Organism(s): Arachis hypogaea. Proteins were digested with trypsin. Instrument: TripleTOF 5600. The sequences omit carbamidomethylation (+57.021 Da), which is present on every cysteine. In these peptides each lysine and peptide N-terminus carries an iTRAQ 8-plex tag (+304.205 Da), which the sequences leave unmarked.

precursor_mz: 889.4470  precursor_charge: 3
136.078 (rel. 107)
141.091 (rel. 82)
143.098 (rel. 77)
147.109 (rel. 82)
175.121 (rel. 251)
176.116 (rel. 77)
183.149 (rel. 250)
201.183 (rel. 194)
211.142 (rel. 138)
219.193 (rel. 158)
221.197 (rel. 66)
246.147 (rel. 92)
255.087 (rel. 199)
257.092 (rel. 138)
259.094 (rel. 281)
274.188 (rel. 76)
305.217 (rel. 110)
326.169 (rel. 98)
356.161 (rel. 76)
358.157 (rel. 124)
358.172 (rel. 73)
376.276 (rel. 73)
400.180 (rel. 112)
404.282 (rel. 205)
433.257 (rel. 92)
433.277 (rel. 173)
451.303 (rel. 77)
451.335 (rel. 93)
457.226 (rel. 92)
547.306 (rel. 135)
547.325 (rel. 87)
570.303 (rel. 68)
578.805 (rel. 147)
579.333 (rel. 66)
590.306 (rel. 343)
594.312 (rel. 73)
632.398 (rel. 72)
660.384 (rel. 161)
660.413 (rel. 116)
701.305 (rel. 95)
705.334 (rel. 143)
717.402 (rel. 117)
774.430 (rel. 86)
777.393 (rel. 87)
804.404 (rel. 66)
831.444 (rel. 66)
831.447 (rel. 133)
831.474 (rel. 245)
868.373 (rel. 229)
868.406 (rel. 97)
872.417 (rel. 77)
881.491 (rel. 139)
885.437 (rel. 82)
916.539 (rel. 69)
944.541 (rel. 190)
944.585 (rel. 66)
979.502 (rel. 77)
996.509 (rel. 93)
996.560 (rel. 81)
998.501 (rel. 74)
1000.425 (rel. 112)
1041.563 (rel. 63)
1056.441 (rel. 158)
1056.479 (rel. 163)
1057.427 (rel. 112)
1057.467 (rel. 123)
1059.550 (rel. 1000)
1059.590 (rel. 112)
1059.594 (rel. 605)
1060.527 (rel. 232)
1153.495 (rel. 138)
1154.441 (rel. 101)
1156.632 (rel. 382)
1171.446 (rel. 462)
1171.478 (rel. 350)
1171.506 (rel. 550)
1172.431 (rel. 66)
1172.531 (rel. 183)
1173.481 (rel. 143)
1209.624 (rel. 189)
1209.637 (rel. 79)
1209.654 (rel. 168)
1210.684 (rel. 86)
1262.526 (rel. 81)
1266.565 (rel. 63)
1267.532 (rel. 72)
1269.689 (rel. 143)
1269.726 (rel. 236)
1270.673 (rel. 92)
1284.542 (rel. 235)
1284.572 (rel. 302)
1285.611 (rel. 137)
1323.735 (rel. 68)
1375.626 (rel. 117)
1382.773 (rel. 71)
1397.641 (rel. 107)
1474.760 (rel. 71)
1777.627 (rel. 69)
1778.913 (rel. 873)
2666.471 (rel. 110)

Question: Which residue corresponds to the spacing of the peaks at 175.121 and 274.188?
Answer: Between the peaks lies a gap of 99.067, matching valine (V), for which the residue mass is 99.068.

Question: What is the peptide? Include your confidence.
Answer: QNLGGGLDPLLLN(deam)GMYDQGMVR (strong, 95%)

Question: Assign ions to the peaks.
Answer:
m/z 136.078: imm Y
m/z 175.121: y(1)
m/z 274.188: y(2)
m/z 326.169: internal-LDP
m/z 433.277: b(1)
m/z 547.306: b(2)
m/z 590.306: y(5)
m/z 632.398: a(3)
m/z 705.334: y(6)
m/z 774.430: b(5)
m/z 804.404: y(14)^2+
m/z 831.474: b(6)
m/z 868.406: y(7)
m/z 944.541: b(7)
m/z 1041.563: b(8)-H2O
m/z 1056.479: y(9)
m/z 1059.590: b(8)
m/z 1060.527: y(20)^2+
m/z 1153.495: y(10)-H2O
m/z 1154.441: y(10)-NH3
m/z 1156.632: b(9)
m/z 1171.478: y(10)
m/z 1266.565: y(11)-H2O
m/z 1267.532: y(11)-NH3
m/z 1269.726: b(10)
m/z 1284.572: y(11)
m/z 1382.773: b(11)
m/z 1397.641: y(12)